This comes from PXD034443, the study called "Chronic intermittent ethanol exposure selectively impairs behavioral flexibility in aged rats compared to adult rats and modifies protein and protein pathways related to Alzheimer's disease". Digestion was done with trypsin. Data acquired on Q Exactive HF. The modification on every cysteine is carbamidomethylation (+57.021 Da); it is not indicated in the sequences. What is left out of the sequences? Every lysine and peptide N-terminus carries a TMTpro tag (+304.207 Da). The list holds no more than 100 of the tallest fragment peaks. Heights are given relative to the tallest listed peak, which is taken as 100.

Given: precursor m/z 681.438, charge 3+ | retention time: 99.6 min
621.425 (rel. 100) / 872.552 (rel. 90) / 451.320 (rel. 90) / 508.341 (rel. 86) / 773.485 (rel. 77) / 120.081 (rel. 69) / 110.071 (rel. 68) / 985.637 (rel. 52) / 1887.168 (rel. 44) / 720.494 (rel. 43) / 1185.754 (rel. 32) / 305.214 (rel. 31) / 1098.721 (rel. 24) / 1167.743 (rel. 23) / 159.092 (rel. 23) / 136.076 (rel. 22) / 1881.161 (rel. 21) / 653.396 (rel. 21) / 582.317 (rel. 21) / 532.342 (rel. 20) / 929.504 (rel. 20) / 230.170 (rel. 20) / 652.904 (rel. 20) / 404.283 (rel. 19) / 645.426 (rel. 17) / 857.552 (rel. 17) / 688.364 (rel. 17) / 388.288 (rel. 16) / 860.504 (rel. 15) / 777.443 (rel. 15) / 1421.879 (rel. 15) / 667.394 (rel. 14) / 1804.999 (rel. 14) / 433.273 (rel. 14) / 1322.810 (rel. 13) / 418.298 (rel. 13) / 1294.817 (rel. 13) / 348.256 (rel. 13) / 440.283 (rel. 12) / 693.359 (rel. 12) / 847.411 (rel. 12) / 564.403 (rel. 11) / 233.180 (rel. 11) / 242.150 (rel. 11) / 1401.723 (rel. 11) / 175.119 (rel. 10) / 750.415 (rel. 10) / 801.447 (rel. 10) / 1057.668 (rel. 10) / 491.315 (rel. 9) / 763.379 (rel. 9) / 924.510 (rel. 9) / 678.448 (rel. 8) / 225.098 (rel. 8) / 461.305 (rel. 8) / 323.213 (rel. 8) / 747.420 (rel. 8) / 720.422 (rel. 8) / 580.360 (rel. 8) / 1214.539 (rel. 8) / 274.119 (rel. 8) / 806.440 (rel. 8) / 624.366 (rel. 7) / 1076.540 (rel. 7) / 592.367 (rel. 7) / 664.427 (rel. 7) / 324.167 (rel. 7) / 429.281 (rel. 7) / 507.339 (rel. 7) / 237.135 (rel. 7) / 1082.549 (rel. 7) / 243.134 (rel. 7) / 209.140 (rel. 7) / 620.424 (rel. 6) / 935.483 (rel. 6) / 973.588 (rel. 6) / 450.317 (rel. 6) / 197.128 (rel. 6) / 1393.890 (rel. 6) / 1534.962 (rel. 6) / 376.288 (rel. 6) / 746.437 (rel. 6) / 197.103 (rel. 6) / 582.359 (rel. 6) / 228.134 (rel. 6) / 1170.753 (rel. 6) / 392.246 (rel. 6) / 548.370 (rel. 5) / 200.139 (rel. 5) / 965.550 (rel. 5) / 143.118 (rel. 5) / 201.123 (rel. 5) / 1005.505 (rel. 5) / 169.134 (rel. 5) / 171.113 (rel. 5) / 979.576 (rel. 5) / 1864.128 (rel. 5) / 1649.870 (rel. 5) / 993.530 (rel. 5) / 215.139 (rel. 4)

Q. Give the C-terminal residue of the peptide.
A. Lysine [K].

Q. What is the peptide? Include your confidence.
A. LNLQVLLSHVLGK, 99%

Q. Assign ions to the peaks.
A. 621.425 -> y3 | 872.552 -> b5 | 451.320 -> y1 | 508.341 -> y2 | 773.485 -> b4 | 110.071 -> imm. H | 985.637 -> b6 | 720.494 -> y4 | 1185.754 -> b8 | 305.214 -> tag ion | 1098.721 -> b7 | 1167.743 -> b8-18 | 653.396 -> b9-17^2+ | 532.342 -> b2 | 652.904 -> b9-18^2+ | 645.426 -> b3 | 857.552 -> y5 | 1421.879 -> b10 | 1322.810 -> b9 | 418.298 -> b1 | 1294.817 -> a9 | 242.150 -> internal LQ | 1057.668 -> y7 | 491.315 -> y2-17 | 225.098 -> internal SH | 324.167 -> internal SHV | 429.281 -> y5^2+ | 237.135 -> internal HV | 209.140 -> internal HV-28 | 1393.890 -> a10 | 1534.962 -> b11 | 197.103 -> internal SH-28 | 228.134 -> internal NL | 1170.753 -> y8 | 200.139 -> internal NL-28 | 143.118 -> internal LG-28 | 201.123 -> internal LS | 171.113 -> internal LG

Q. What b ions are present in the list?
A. b1, b2, b3, b4, b5, b6, b7, b8, b9, b10 and b11.

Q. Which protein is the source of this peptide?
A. RCG51764, isoform CRA_e (rCG_51764, A6K3C3), residues 27 to 39.